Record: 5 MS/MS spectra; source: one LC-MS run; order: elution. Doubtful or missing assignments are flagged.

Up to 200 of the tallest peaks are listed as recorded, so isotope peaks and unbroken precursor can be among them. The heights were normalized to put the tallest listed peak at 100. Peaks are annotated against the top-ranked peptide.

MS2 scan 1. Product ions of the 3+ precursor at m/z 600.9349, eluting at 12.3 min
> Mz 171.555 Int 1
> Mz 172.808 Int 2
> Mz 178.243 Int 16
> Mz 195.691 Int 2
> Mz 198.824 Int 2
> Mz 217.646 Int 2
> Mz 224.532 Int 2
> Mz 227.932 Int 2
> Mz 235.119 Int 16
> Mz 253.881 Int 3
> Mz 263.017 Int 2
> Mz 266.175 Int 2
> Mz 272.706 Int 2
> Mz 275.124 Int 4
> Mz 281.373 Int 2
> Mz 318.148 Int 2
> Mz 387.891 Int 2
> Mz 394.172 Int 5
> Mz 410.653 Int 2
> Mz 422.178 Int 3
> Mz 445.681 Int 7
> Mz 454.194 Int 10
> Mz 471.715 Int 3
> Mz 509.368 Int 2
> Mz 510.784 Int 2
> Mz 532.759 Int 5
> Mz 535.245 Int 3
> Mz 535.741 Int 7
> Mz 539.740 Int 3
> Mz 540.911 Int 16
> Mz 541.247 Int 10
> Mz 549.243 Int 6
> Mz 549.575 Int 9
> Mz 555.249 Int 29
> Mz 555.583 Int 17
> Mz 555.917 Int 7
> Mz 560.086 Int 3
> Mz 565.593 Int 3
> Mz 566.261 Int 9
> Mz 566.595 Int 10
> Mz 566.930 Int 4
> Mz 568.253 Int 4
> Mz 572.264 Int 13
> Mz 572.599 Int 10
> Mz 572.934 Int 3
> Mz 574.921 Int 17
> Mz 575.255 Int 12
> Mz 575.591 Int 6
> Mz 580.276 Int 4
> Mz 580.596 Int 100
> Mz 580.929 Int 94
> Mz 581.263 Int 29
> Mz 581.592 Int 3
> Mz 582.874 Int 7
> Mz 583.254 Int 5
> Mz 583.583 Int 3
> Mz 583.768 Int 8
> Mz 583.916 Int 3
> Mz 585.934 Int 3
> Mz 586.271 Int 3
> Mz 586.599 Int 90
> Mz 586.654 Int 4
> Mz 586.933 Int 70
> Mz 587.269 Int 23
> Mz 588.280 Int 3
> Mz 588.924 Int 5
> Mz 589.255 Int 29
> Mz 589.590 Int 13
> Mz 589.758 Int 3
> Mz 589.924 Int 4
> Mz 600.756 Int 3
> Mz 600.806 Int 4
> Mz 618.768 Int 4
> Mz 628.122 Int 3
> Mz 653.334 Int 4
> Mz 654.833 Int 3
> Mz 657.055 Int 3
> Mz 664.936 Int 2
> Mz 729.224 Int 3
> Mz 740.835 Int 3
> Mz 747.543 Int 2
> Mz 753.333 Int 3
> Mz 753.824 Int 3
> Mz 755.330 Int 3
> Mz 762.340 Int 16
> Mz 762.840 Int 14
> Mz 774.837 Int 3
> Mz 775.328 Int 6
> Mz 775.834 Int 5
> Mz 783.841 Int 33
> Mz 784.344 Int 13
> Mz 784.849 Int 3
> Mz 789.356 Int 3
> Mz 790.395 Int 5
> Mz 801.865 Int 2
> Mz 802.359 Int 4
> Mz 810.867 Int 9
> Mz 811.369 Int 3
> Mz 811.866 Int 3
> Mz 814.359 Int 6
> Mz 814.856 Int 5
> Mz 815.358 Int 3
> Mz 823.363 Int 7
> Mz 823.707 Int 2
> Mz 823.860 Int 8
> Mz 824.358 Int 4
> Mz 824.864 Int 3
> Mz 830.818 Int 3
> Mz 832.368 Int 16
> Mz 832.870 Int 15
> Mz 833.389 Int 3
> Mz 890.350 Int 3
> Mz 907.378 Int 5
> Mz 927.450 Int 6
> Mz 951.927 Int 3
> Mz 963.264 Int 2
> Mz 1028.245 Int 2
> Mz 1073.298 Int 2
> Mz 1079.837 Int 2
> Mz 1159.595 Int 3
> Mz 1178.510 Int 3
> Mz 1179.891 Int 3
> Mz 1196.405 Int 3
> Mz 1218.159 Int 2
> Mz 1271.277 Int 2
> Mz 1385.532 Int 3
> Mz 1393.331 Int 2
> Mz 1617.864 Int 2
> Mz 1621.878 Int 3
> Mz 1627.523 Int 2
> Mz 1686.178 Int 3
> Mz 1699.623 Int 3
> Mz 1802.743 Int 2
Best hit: no peptide assigned
Observed mass: 1799.783 Da
Several fragments fit a peptide of similar m/z: HHHHHQQQL, charge 2, m/z 601.29; its peaks: 275.124 (b2), 549.243 (b4), 653.334 (y5), 790.395 (y6), 814.359 (b6), 927.450 (y7)

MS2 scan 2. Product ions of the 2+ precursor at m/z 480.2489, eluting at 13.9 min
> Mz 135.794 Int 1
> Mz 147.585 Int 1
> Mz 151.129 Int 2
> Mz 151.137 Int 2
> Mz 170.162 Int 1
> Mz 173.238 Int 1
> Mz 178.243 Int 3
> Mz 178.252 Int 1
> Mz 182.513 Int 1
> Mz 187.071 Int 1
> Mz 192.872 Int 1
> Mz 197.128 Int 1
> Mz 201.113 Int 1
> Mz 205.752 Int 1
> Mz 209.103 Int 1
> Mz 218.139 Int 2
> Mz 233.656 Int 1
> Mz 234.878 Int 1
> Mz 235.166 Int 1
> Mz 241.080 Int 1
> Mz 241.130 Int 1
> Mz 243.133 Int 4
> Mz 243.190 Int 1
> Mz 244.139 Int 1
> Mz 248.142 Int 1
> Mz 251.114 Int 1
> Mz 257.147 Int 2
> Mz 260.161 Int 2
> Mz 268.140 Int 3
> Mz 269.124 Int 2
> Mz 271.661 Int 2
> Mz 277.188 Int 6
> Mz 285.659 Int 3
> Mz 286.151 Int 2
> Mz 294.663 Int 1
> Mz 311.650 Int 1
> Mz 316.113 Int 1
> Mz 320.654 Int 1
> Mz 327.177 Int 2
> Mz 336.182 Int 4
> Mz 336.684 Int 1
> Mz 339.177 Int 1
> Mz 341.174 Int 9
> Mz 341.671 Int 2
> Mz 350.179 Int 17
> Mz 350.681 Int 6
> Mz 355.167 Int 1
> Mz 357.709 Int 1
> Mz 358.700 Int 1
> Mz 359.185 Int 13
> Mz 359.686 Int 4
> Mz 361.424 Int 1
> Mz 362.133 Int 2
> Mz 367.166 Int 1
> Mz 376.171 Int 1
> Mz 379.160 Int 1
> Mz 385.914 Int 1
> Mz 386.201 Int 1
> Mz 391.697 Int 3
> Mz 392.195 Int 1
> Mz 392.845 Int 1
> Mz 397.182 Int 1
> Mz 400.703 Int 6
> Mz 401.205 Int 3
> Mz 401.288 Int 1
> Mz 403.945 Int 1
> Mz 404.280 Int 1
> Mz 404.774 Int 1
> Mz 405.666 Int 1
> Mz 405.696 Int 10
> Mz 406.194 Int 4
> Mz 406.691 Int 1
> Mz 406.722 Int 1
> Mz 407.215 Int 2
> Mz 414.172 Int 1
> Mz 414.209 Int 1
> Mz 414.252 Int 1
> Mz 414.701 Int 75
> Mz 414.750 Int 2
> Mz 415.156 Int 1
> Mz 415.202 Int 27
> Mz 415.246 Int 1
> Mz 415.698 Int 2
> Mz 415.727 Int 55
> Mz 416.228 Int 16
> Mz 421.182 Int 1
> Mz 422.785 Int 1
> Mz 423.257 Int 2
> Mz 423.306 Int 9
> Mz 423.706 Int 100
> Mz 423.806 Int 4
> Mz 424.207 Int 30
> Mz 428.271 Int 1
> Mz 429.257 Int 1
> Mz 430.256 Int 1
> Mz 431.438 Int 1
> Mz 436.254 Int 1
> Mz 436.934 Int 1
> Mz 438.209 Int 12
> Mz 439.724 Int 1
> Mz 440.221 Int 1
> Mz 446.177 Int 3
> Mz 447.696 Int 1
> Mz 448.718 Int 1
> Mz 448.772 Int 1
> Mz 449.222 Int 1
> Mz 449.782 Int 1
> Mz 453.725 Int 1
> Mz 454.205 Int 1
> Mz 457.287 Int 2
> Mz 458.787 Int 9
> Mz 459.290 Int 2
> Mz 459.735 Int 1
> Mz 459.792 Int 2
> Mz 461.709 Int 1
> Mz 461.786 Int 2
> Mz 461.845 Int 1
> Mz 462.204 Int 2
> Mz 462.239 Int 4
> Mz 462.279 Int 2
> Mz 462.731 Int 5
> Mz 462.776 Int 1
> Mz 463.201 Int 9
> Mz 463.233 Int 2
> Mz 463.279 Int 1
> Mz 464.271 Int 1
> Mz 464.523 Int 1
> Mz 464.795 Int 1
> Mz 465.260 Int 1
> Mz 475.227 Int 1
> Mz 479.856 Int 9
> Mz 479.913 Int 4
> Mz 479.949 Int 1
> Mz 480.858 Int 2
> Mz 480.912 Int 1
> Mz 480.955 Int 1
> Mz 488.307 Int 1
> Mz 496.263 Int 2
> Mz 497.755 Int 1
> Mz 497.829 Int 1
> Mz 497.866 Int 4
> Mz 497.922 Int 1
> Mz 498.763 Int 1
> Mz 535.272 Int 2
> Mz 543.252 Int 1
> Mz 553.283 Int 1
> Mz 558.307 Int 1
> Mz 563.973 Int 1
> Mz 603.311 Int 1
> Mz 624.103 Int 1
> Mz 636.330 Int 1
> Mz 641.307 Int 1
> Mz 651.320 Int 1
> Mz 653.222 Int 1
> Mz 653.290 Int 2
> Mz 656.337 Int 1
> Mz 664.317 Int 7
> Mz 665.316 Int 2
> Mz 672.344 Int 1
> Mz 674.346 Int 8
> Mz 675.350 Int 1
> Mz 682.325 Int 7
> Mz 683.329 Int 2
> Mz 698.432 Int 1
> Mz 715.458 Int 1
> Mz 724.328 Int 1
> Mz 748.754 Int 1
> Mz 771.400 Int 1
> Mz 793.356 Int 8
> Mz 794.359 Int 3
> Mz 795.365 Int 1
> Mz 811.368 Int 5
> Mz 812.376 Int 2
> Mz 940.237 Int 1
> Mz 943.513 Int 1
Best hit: no peptide assigned
Observed mass: 958.483 Da

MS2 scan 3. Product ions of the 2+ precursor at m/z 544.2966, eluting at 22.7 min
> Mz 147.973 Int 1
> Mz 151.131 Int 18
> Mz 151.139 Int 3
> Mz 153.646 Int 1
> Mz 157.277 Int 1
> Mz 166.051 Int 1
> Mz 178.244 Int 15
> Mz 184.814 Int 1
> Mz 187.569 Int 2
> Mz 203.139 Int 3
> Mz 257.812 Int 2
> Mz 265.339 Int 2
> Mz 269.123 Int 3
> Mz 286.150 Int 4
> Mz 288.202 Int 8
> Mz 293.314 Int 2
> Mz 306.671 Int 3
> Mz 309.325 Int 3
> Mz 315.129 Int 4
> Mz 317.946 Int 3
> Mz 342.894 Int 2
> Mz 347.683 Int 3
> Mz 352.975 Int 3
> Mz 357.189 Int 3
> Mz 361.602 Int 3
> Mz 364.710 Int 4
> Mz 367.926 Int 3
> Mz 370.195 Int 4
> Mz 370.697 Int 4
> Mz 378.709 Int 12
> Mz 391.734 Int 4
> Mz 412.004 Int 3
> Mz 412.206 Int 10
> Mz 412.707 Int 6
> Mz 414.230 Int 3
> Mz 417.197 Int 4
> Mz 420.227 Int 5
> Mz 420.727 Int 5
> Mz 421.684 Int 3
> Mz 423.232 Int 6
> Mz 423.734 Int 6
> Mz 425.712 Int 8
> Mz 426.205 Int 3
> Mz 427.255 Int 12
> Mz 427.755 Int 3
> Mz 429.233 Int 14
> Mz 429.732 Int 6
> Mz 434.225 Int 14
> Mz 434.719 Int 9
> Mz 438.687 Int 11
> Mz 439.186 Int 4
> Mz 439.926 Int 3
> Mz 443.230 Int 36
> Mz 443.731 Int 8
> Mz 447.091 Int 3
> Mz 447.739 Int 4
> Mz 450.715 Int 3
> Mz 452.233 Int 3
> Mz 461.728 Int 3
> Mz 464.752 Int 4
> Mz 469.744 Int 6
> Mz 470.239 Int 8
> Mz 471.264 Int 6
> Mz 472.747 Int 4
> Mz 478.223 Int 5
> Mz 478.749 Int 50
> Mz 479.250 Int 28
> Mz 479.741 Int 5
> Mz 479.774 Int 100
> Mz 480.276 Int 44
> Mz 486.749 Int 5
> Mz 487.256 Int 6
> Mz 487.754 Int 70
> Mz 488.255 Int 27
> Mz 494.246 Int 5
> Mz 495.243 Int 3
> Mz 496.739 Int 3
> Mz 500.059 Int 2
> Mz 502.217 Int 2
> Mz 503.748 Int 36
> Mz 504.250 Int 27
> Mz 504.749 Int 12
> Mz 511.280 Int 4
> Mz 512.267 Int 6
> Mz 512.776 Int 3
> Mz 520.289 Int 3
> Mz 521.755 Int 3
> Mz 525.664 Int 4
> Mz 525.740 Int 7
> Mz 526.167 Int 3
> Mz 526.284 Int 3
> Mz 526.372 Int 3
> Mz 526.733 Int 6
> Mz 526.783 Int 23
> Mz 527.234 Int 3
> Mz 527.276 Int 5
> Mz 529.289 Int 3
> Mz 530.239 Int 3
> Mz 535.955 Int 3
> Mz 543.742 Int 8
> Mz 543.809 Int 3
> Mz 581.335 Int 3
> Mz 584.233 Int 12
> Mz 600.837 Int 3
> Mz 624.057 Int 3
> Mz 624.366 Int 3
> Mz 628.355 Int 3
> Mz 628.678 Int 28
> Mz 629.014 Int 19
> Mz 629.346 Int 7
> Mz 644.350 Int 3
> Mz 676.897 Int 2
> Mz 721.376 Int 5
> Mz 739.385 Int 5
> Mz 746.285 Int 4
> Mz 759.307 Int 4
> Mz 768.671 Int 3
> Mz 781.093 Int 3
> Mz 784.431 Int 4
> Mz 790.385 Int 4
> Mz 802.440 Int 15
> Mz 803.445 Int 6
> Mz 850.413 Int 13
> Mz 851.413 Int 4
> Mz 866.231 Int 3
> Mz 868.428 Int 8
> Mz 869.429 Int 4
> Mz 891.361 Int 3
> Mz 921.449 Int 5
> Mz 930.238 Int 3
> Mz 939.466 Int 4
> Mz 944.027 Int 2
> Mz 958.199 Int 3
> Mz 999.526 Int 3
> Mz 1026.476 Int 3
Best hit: no confident match
Observed mass: 1086.579 Da

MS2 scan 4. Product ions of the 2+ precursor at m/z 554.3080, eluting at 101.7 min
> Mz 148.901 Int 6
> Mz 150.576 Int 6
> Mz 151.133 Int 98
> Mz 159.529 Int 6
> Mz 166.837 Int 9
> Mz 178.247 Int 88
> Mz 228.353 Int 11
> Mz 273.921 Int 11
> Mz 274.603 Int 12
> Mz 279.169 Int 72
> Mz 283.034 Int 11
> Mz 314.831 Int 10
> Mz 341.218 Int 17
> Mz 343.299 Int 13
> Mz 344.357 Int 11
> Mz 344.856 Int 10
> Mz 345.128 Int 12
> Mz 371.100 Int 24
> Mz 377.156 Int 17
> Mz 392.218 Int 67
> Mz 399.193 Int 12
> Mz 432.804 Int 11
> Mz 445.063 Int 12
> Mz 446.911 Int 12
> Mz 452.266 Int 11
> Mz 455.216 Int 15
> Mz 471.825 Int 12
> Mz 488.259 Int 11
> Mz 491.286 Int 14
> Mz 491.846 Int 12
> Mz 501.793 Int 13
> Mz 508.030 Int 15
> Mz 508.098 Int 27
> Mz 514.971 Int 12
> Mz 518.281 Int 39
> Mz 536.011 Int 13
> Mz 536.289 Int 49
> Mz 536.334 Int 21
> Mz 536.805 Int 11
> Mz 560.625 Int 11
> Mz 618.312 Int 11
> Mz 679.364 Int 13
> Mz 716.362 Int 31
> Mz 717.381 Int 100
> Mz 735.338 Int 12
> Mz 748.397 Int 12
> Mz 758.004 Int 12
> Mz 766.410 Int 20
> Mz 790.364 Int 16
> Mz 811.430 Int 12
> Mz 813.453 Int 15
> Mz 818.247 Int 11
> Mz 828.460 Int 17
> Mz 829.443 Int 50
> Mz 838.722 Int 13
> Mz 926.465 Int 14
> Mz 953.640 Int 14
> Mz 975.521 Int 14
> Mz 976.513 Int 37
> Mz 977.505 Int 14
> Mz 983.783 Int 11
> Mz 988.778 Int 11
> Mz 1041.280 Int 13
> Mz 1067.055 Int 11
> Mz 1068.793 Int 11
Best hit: no peptide assigned
Observed mass: 1106.601 Da

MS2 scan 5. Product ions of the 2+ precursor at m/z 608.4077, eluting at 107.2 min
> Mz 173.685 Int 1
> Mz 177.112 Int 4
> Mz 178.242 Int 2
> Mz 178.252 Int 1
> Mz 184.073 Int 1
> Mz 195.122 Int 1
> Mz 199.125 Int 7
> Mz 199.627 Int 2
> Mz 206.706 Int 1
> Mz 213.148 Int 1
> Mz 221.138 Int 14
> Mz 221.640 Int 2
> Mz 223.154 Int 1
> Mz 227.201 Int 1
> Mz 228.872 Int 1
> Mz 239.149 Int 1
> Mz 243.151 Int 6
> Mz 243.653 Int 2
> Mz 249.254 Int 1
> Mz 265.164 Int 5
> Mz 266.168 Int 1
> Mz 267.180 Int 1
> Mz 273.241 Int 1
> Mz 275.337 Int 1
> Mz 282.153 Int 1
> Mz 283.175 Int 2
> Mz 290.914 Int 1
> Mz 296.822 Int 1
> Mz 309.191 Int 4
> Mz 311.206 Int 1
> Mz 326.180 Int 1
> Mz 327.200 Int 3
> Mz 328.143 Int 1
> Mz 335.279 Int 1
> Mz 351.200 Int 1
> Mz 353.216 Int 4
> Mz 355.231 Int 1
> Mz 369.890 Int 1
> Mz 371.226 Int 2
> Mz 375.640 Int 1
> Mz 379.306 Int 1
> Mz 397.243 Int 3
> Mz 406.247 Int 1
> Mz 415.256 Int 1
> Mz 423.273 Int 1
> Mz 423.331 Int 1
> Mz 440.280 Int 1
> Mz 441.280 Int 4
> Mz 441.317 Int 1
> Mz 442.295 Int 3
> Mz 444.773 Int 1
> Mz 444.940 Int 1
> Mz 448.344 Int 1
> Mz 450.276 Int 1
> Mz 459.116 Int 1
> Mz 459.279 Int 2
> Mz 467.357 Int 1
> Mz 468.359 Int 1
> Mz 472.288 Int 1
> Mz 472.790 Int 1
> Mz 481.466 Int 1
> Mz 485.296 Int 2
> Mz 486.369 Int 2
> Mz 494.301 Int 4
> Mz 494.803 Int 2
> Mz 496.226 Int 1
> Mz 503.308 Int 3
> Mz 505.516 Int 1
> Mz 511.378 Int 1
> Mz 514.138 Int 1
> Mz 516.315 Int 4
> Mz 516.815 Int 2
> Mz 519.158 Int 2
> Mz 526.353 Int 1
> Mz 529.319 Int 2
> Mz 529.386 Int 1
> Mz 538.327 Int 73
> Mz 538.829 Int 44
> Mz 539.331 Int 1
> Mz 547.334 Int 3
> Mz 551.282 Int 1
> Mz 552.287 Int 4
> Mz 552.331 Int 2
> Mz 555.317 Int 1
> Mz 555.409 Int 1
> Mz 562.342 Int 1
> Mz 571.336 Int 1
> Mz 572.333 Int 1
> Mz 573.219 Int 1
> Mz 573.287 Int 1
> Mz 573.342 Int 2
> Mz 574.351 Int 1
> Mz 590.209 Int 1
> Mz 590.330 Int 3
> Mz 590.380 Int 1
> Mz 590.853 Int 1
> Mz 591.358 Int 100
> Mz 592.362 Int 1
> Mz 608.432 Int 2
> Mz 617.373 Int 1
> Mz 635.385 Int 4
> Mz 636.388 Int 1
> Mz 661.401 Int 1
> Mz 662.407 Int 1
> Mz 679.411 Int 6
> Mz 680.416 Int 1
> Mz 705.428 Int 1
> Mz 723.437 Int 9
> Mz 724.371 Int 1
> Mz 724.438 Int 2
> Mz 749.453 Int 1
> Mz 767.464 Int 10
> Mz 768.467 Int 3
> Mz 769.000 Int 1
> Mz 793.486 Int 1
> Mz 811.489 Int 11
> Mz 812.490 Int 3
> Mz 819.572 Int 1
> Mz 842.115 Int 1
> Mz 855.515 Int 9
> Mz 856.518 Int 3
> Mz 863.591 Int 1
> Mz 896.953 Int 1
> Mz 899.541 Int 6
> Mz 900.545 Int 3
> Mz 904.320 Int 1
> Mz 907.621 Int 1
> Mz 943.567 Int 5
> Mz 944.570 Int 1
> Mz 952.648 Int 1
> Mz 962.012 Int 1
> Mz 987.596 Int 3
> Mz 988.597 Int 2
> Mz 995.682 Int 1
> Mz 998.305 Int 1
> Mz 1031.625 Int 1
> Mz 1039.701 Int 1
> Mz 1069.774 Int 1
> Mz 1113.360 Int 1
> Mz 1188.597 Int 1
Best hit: not identified
Observed mass: 1214.801 Da

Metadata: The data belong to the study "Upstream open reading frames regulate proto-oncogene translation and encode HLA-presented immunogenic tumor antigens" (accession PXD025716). This one is from Homo sapiens. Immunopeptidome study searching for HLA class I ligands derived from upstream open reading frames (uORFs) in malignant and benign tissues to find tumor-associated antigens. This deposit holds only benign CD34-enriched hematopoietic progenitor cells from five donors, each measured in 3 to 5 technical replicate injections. Conditions of this sample: material: CD34-enriched hematopoietic progenitor cells from mobilized blood; clinical group: benign (no hematological malignancy); extract: HLA class I peptides (W6/32 immunoaffinity); method: nano-LC-MS/MS, Orbitrap Fusion Lumos, CID, positive. Protease digestion: not performed. Fragmentation technique: CID.